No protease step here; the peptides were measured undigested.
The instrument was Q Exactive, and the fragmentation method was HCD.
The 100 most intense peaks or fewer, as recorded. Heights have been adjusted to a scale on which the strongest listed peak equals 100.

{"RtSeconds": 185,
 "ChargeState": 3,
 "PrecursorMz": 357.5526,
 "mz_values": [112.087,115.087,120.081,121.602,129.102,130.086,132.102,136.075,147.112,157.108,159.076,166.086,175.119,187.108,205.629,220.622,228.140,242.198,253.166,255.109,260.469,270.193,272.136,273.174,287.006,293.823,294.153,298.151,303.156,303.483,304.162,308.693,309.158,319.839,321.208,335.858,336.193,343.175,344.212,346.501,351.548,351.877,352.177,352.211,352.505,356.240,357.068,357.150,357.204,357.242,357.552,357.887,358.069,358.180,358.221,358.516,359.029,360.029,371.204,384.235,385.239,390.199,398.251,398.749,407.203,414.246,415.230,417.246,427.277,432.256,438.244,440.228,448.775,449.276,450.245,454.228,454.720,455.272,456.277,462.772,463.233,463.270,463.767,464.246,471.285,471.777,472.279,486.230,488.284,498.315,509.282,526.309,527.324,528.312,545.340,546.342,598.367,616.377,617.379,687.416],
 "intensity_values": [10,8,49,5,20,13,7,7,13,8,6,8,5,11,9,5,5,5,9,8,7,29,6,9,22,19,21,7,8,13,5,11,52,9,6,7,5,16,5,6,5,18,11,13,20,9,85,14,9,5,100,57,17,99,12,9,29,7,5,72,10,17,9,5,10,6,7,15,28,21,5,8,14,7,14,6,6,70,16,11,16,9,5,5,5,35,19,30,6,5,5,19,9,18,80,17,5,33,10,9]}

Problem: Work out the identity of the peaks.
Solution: 147.112 (y1 +K) | 432.256 (y3 +RE) | 545.340 (y4 +L) | 273.174 (y4++) | 616.377 (y5 +A) | 308.693 (y5++) | 687.416 (y6 +A) | 344.212 (y6++) | 270.193 (b2 +RL) | 384.235 (b3 +N) | 455.272 (b4 +A) | 228.140 (b4++) | 526.309 (b5 +A) | 398.251 (b7++ +LR) | 462.772 (b8++ +E) | 129.102 (y1-H2O) | 130.086 (y1-NH3) | 414.246 (y3-H2O) | 415.230 (y3-NH3) | 527.324 (y4-H2O) | 528.312 (y4-NH3) | 598.367 (y5-H2O) | 253.166 (b2-NH3) | 438.244 (b4-NH3) | 509.282 (b5-NH3) | 242.198 (a2) | 427.277 (a4) | 498.315 (a5) | 351.548 (parent-H2O+++) | 351.877 (parent-NH3+++) | 357.552 (parent+++) | 112.087 (imm R-NH3) | 352.211 (parent-NH3+++ isotope) | 357.887 (parent+++ isotope) | 358.221 (parent+++ 2nd isotope) | 385.239 (b3 isotope) | 398.749 (b7++ isotope) | 456.277 (b4 isotope) | 463.270 (b8++ isotope) | 546.342 (y4 isotope) | 617.379 (y5 isotope)

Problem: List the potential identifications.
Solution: RLNAALREK (confidence 99%)

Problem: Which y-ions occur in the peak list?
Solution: y1, y3, y4, y5 and y6.

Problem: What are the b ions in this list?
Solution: b2, b3, b4, b5, b7 and b8.

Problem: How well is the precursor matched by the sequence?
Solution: Taking 357.5525 as the calculated m/z, the error equals +0.3 ppm.

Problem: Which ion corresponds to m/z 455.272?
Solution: The ion b4 gives the peak at m/z 455.272; it corresponds to the first 4 residues (RLNA), charge 1+.